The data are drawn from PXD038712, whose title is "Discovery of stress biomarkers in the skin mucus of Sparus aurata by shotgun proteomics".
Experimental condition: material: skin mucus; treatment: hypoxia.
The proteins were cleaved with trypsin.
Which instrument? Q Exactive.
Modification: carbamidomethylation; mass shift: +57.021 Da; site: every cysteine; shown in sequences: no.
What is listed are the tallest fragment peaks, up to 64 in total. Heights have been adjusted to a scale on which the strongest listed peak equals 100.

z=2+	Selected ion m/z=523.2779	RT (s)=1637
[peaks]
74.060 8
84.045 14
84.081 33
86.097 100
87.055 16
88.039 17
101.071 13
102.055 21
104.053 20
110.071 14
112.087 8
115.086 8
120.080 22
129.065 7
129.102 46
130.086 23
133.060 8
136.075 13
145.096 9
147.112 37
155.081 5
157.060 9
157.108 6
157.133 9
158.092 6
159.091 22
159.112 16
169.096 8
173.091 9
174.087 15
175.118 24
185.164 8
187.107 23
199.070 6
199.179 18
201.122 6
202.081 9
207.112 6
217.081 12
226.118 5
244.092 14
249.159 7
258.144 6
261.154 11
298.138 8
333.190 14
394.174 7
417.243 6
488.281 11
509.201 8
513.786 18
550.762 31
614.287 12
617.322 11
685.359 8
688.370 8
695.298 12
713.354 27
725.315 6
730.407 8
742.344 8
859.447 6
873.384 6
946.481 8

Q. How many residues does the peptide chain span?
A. 10 residues long.

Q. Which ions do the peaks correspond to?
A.
84.045,immonium E-H2O
84.081,immonium K-NH3
86.097,immonium L/I
87.055,immonium N
102.055,immonium E
129.102,y1-H2O
130.086,y1-NH3
147.112,y1
159.112,a2
169.096,b2-H2O
187.107,b2
261.154,y2
298.138,b3-H2O
417.243,y4
488.281,y5
617.322,y6
730.407,y7
859.447,y8
946.481,y9

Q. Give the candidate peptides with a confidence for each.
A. {"VSELEAGVNK": 0.99}

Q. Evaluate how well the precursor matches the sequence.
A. Calculation gives m/z 523.2798, hence an error of -3.7 ppm.

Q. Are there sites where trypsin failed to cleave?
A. No site was missed.

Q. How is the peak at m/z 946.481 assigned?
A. For m/z 946.481, the assignment is y9: the last 9 residues (SELEAGVNK), charge 1+.

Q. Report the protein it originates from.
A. Translocated promoter region, nuclear basket protein (TPR, A0A671VJL2), residues 536 to 545.